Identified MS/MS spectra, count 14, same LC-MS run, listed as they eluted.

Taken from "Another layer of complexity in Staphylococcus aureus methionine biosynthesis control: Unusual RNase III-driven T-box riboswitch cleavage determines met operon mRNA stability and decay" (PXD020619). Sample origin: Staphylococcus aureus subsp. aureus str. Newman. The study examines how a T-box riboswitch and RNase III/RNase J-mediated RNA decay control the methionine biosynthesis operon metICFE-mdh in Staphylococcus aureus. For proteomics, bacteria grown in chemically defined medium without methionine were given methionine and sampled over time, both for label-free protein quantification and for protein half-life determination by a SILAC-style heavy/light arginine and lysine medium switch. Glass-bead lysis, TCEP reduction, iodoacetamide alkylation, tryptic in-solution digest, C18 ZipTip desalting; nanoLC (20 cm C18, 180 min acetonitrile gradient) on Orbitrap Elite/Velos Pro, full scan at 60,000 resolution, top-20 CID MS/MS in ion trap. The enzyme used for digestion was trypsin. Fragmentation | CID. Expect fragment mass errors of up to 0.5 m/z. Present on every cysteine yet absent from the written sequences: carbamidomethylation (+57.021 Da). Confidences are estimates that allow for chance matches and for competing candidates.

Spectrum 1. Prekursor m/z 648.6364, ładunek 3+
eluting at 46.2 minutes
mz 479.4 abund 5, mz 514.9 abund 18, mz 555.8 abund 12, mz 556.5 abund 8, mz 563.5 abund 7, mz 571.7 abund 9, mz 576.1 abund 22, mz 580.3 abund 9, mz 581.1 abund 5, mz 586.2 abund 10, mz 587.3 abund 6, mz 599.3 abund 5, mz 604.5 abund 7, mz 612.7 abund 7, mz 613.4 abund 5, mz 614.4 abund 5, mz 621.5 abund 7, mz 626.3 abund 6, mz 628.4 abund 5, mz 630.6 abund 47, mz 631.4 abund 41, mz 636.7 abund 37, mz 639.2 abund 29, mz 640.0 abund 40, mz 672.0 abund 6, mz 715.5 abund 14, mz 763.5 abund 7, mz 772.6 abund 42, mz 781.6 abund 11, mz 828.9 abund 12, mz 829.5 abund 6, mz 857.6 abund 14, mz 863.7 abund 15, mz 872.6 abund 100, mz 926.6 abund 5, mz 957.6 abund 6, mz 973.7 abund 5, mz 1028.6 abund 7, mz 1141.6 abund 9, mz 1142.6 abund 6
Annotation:
  621.5 y10++
  672.0 y11++
  715.5 y12++
  772.6 y13++
  828.9 y14++
  872.6 y15++
  630.6 b11++
  863.7 y15-H2O++
Plausible peptides: {"AESINSTYEHQTSYVSK": 0.90}

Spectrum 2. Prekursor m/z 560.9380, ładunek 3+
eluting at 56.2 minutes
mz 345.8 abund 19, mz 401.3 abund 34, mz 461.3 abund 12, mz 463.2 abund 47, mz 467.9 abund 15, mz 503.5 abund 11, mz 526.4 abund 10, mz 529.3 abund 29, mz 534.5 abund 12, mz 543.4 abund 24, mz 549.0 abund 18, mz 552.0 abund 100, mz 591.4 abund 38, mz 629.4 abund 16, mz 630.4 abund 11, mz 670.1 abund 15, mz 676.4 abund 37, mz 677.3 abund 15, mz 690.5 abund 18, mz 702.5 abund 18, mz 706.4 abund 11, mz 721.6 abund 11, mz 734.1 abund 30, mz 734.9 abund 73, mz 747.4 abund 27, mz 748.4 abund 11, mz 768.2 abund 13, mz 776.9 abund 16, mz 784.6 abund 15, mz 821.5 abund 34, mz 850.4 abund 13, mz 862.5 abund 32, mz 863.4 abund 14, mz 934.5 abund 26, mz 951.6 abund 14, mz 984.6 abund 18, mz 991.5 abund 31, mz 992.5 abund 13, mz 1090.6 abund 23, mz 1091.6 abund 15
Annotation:
  463.2 y4
  591.4 y5
  690.5 y6
  345.8 y6++
  934.5 y8
  467.9 y8++
  503.5 y9++
  529.3 b4
  676.4 b5
  747.4 b6
  862.5 b7
  991.5 b8
  1090.6 b9
  702.5 b12++
  768.2 b13++
  629.4 b11-H2O++
  677.3 b5 iso1
  748.4 b6 iso1
  863.4 b7 iso1
  992.5 b8 iso1
  1091.6 b9 iso1
Plausible peptides: {"REENFADEVKGQMK": 0.99}

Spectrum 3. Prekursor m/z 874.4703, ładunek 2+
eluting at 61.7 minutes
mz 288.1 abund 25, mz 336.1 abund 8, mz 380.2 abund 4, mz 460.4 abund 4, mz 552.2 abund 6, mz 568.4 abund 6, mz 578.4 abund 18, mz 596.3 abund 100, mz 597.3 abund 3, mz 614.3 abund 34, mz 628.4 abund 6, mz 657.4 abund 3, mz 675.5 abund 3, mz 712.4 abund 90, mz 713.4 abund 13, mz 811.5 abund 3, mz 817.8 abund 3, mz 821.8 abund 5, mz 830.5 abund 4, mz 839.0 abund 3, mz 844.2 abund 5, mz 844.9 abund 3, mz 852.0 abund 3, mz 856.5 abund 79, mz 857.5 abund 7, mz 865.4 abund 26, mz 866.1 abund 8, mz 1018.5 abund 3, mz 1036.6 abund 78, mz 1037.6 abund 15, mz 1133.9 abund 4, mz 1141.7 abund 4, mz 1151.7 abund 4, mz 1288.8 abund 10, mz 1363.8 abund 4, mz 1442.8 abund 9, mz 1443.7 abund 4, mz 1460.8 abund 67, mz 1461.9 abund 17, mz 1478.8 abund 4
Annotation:
  288.1 y2
  460.4 y4
  1036.6 y9
  1151.7 y10
  675.5 y12++
  1478.8 y13
  712.4 b6
  1288.8 b11
  1460.8 b13
  1018.5 y9-H2O
  1141.7 b10-H2O
  1442.8 b13-H2O
  865.4 precursor-H2O++
  713.4 b6 iso1
  1037.6 y9 iso1
  1461.9 b13 iso1
Plausible peptides: {"IREVVDGYKVEGDLR": 0.99}

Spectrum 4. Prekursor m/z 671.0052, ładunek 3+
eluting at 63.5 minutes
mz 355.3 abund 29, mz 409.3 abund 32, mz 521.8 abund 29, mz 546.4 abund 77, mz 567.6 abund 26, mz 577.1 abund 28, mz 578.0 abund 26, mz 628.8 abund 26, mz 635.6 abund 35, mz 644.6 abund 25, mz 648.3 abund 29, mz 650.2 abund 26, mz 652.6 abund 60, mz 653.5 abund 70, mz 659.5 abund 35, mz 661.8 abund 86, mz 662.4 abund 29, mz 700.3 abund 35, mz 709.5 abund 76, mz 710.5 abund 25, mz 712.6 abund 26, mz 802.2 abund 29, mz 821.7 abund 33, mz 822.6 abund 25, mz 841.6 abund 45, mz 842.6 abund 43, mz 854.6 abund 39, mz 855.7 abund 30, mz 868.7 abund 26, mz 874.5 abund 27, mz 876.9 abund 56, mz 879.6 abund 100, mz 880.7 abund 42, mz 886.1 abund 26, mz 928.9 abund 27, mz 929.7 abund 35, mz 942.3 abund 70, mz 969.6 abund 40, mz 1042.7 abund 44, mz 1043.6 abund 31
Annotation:
  409.3 y3
  546.4 y4
  709.5 y5
  355.3 y5++
  822.6 y6
  879.6 y7
  1042.7 y8
  521.8 y8++
  700.3 y11++
  821.7 y13++
  942.3 y15++
  628.8 y15+++
  712.6 b6
  841.6 b7
  969.6 b8
  802.2 b13++
  710.5 y5 iso1
  880.7 y7 iso1
  1043.6 y8 iso1
Plausible peptides: {"KLQQDVEQYGLYHAYR": 0.99}

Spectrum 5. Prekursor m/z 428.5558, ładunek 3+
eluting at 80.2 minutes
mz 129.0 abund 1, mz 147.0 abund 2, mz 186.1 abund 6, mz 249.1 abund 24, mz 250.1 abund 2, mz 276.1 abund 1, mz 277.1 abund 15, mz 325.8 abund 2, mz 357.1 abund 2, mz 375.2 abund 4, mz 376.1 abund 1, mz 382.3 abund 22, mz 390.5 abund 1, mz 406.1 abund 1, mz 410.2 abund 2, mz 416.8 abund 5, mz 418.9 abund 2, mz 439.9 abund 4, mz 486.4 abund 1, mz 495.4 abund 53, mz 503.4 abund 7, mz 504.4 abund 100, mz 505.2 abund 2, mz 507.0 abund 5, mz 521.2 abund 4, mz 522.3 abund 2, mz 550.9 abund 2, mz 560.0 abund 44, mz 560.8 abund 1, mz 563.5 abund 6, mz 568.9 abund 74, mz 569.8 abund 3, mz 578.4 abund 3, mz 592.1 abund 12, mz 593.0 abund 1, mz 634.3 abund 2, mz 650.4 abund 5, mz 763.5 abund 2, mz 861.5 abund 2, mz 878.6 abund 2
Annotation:
  375.2 y3
  503.4 y4
  650.4 y5
  763.5 y6
  439.9 y7++
  504.4 y8++
  568.9 y9++
  277.1 b2
  521.2 b4
  634.3 b5
  861.5 y7-NH3
  495.4 y8-H2O++
  560.0 y9-H2O++
  249.1 a2
  382.3 y6++ or b6-H2O++
  376.1 y3 iso1
  522.3 b4 iso1
Plausible peptides: {"FEEDLFKVEK": 0.99}

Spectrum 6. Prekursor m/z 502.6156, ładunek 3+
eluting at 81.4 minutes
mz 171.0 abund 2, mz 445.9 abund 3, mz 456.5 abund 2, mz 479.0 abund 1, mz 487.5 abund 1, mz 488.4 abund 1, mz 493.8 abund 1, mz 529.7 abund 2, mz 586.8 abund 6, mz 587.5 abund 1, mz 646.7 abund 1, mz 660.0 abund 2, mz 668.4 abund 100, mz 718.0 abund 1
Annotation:
  586.8 y10++
  668.4 y11++
  445.9 y11+++
Plausible peptides: {"AVYNSILNKLENK": 0.90}

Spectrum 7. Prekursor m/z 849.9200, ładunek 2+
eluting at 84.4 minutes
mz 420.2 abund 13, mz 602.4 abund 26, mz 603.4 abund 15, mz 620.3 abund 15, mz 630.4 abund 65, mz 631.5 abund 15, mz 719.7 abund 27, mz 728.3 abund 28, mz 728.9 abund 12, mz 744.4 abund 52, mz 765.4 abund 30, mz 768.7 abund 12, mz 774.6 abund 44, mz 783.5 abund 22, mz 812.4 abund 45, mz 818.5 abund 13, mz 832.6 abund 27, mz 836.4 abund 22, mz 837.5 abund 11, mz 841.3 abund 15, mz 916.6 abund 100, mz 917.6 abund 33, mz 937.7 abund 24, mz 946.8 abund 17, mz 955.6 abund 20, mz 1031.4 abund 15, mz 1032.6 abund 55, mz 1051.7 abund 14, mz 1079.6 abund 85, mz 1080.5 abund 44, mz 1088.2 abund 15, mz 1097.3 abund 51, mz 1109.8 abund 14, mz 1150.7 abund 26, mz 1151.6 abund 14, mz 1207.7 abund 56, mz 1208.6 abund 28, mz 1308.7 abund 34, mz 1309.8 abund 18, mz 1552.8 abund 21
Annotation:
  420.2 y4
  630.4 y6
  744.4 y7
  916.6 y9
  1079.6 y10
  1150.7 y11
  1207.7 y12
  1308.7 y13
  620.3 b7
  783.5 b8
  955.6 b10
  1552.8 b16
  602.4 b7-H2O
  765.4 b8-H2O
  836.4 b9-H2O
  841.3 precursor-H2O++
  631.5 y6 iso1
  837.5 b9-H2O iso1
  917.6 y9 iso1
  1080.5 y10 iso1
  1151.6 y11 iso1
  1208.6 y12 iso1
  1309.8 y13 iso1
Plausible peptides: {"SGVFTGAYATNPLSGEK": 0.99}

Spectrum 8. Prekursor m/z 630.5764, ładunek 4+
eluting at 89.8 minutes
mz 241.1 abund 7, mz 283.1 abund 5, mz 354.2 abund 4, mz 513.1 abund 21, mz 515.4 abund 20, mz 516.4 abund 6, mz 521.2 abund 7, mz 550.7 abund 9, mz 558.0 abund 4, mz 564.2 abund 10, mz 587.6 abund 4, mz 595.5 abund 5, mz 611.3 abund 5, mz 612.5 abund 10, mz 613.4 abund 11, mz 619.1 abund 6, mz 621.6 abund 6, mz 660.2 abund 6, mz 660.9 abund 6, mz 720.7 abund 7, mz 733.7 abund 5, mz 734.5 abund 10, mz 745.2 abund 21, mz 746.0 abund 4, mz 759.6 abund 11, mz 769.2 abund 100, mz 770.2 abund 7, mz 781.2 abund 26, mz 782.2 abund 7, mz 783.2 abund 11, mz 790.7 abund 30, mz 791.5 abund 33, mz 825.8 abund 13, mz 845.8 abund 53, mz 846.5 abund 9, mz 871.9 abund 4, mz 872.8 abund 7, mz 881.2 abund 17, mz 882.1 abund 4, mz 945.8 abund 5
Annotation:
  515.4 y4
  759.6 y6
  781.2 b13++
  845.8 b14++
  564.2 b14+++
  881.2 b15++
  612.5 y5-H2O
  613.4 y5-NH3
  516.4 y4 iso1
Plausible peptides: {"LQNHLIQLREDEAEAEDNLLR": 0.90}

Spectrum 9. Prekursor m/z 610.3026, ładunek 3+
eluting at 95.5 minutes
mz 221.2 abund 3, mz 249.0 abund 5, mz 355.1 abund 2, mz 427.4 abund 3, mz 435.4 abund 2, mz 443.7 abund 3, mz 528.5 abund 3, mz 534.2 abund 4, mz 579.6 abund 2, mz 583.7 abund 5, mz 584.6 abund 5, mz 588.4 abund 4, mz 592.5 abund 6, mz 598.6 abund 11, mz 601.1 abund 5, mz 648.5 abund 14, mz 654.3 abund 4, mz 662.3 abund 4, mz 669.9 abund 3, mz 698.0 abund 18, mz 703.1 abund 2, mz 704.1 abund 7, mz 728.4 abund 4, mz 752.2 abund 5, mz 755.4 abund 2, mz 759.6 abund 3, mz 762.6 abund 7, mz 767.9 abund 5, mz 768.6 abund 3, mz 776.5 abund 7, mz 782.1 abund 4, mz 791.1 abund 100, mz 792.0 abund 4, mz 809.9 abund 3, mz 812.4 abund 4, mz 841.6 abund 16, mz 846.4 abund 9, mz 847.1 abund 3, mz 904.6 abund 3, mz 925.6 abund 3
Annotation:
  662.3 y6
  776.5 y7
  904.6 y8
  669.9 y12++
  755.4 b6
  812.4 b7
  925.6 b8
  841.6 b15++
Plausible peptides: {"LYDVYTGIQNGTLEDK": 0.90}

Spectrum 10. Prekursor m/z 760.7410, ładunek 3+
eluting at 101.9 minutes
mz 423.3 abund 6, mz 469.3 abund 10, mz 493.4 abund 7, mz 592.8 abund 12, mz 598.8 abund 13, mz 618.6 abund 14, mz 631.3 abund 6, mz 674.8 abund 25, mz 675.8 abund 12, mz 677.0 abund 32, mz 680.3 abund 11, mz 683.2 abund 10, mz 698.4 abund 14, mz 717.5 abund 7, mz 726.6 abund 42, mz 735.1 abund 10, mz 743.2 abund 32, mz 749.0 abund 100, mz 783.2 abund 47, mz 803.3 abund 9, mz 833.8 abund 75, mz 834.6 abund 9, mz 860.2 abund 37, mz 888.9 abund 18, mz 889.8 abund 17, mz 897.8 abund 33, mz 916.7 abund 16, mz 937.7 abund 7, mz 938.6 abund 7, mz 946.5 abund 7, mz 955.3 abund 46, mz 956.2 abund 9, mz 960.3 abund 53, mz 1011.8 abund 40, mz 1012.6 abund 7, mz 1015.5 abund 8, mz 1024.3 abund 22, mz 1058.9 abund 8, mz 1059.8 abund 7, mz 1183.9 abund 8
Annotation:
  493.4 y8++
  618.6 y10++
  726.6 y12++
  783.2 y13++
  897.8 y15++
  598.8 y15+++
  955.3 y16++
  1011.8 y17++
  674.8 y17+++
  717.5 y12-H2O++
  469.3 b4-H2O
  698.4 b6-H2O
  833.8 y14++ or b14++
Plausible peptides: {"EELDQTLTDLHKENLLLQK": 0.99}

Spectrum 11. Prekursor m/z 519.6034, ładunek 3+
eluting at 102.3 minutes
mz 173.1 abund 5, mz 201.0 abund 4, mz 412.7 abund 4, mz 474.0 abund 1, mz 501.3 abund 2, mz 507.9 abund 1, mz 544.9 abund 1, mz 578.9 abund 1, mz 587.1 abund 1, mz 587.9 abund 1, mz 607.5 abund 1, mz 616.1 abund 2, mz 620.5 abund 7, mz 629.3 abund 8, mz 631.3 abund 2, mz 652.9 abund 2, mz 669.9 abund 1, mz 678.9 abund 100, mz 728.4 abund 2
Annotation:
  629.3 y10++
  678.9 y11++
  201.0 b2
  620.5 y10-H2O++
  173.1 a2
Plausible peptides: {"TVVTDYFKDIEAR": 0.90}

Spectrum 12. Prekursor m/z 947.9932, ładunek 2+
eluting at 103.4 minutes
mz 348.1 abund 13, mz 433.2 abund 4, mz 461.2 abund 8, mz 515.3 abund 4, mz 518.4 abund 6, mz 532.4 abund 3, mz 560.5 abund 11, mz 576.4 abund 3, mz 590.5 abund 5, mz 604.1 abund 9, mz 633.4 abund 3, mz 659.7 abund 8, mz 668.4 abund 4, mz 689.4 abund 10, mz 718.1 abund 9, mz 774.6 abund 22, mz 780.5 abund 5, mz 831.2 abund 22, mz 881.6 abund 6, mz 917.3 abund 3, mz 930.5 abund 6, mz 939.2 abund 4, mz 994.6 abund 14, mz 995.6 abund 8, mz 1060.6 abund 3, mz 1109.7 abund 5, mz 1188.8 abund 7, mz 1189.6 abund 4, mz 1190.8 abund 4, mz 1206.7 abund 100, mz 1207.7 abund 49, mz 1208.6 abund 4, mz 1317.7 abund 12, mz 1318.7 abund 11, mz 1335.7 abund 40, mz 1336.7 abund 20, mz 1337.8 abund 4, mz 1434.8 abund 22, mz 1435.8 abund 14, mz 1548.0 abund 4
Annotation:
  518.4 y4
  633.4 y5
  780.5 y6
  881.6 y7
  994.6 y8
  1109.7 y9
  1206.7 y10
  604.1 y10++
  1335.7 y11
  668.4 y11++
  1434.8 y12
  718.1 y12++
  1548.0 y13
  774.6 y13++
  831.2 y14++
  348.1 b3
  461.2 b4
  560.5 b5
  689.4 b6
  1188.8 y10-H2O
  1317.7 y11-H2O
  659.7 y11-H2O++
  433.2 a4
  532.4 a5
  939.2 precursor-H2O++
  995.6 y8 iso1
  1207.7 y10 iso1
  1318.7 y11-H2O iso1
  1336.7 y11 iso1
  1435.8 y12 iso1
Plausible peptides: {"AYLLVEPDLTFDKNEK": 0.99}

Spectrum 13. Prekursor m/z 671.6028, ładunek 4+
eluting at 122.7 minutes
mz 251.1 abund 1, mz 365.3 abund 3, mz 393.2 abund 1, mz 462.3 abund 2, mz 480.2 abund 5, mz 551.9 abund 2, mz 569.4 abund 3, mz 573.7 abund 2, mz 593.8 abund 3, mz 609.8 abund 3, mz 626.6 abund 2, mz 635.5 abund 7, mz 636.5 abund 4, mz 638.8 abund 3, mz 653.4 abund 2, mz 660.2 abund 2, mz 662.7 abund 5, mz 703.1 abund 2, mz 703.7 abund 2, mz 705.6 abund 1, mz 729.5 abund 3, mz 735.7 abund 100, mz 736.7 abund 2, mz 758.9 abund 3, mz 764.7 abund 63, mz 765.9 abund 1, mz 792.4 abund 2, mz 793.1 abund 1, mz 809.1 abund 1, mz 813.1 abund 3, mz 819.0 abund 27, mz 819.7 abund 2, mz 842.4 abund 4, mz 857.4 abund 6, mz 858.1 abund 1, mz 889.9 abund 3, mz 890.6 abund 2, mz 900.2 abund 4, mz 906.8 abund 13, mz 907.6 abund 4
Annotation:
  635.5 y11++
  889.9 y15++
  735.7 y19+++
  764.7 y20+++
  819.0 y21+++
  480.2 b5
  792.4 y7-H2O
Plausible peptides: {"GGDYSPSIKPWILPNFTALVNHEK": 0.90}

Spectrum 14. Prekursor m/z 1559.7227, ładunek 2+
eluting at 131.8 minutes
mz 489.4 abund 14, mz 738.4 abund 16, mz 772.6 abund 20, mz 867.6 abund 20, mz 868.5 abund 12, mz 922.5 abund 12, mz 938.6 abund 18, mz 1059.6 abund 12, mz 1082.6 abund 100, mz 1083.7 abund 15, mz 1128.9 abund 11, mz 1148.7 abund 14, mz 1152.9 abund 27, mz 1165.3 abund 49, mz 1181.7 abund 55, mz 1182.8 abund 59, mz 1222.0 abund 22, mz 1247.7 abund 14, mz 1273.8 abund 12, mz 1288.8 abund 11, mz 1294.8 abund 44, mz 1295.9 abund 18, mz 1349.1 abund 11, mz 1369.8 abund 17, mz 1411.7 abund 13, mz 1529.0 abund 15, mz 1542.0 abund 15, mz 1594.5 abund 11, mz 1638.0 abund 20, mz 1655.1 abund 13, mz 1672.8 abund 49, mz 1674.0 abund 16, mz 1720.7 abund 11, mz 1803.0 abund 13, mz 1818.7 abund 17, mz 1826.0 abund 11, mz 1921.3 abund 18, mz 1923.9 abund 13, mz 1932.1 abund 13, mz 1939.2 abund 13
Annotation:
  738.4 y7
  867.6 y8
  938.6 y9
  1082.6 y11
  1181.7 y12
  1294.8 y13
  1672.8 y16
  1165.3 y22++
  1222.0 y23++
  1059.6 b10
  772.6 b7-H2O
  868.5 y8 iso1
  1083.7 y11 iso1
  1295.9 y13 iso1
  1674.0 y16 iso1
Plausible peptides: {"TVTFVELPGDEEESYQIVGSAESDAFNGK": 0.90}